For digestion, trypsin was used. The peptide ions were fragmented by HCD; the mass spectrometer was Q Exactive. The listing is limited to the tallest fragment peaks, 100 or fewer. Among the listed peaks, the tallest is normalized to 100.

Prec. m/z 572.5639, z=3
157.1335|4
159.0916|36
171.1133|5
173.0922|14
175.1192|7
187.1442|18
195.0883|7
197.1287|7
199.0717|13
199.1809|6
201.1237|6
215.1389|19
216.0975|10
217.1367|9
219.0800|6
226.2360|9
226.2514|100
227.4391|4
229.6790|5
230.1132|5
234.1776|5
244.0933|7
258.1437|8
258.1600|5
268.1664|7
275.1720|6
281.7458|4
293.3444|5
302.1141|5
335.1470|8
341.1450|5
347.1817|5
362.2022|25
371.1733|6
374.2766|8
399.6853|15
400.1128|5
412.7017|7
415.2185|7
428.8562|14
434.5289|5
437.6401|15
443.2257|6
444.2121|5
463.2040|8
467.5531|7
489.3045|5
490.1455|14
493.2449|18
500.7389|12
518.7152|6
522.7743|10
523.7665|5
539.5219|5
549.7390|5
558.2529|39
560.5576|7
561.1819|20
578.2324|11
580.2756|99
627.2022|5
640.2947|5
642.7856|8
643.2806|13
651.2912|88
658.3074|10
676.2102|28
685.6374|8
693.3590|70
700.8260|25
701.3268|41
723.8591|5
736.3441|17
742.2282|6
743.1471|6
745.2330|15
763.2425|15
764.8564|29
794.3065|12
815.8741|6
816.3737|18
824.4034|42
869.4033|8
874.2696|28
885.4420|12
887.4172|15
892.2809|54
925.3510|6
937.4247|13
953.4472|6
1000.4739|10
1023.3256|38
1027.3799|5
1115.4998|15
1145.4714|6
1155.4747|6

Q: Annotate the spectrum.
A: 275.1720 is y2 +QK | 362.2022 is y3 +S | 493.2449 is y4 +M | 580.2756 is y5 +S | 693.3590 is y6 +L | 347.1817 is y6 2+ | 824.4034 is y7 +M | 412.7017 is y7 2+ | 953.4472 is y8 +E | 195.0883 is b2 +HG | 490.1455 is b5 +S(+79.97)AG | 561.1819 is b6 +A | 676.2102 is b7 +D | 763.2425 is b8 +S | 892.2809 is b9 +E | 1023.3256 is b10 +M | 258.1437 is y2-NH3 | 173.0922 is y3-NH3 2+ | 335.1470 is b4-H3PO4 | 463.2040 is b6-H3PO4 | 578.2324 is b7-H3PO4 | 745.2330 is b8-H2O | 794.3065 is b9-H3PO4 | 874.2696 is b9-H2O | 437.6401 is b9-H2O 2+ | 925.3510 is b10-H3PO4 | 201.1237 is internal-LS | 216.0975 is internal-SQ | 219.0800 is internal-SM | 244.0933 is internal-GAD

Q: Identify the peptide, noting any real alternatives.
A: HGS(+79.97)AGADSEMLSMSQK - 99%
Probable co-eluting peptide: LTAEGGETGAVWDDGSHDDVKK, charge 4, m/z 572.52; its peaks: 215.1389 is b2 | 374.2766 is y3 | 415.2185 is b4 | 489.3045 is y4 | 658.3074 is b7 | 816.3737 is b9 | 885.4420 is y8 | 887.4172 is b10 | 1000.4739 is y9 | 1115.4998 is y10